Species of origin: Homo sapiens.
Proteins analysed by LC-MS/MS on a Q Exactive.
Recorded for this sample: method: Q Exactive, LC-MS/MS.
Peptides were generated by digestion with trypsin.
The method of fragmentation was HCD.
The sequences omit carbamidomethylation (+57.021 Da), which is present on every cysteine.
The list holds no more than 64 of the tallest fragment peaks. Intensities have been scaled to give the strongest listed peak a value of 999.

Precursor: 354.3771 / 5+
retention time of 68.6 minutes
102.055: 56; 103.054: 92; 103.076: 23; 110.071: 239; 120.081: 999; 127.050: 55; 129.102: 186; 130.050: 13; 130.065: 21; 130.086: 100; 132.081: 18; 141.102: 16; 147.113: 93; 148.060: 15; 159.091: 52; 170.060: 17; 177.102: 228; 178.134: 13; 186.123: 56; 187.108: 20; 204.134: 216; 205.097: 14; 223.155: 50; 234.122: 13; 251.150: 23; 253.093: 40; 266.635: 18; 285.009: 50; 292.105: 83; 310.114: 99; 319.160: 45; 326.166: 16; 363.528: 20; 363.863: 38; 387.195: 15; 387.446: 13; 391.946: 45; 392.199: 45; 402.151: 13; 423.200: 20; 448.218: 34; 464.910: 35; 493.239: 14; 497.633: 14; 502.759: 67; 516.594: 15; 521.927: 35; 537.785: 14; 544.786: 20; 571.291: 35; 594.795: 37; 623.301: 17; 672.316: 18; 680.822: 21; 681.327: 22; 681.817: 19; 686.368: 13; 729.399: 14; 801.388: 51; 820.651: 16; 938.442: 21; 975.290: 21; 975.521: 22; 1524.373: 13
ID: GFGDHIHWRTLEDGK 0.90
Mods: none
Molecular formula: C79H114N24O23
Calculated monoisotopic mass: 1766.8489 Da
Error: +0.1 ppm
From protein: Thioredoxin domain-containing protein 12 (TXNDC12, O95881)
Location: 33-47
Species: Homo sapiens
Measured neutral mass: 1766.849 Da
Residues whose order the peaks leave open: G1-F2, G3-I6, W8-E12
Explained peaks:
imm. E 102.055
imm. H 110.071
imm. F 120.081
y1-H2O+ 129.102
y1-NH3+ 130.086
y1+ 147.113
imm. W 159.091
a2+ 177.102
y2-H2O+ 186.123
y2-NH3+ 187.108
y2+ 204.134
b2+ 205.097
HI-CO internal 223.155
a3+ 234.122
HI internal 251.150
DH internal 253.093
GDH internal 310.114
y3+ 319.160
GDHI internal 423.200
y8++ 502.759
y13+++ 521.927
y9++ 571.291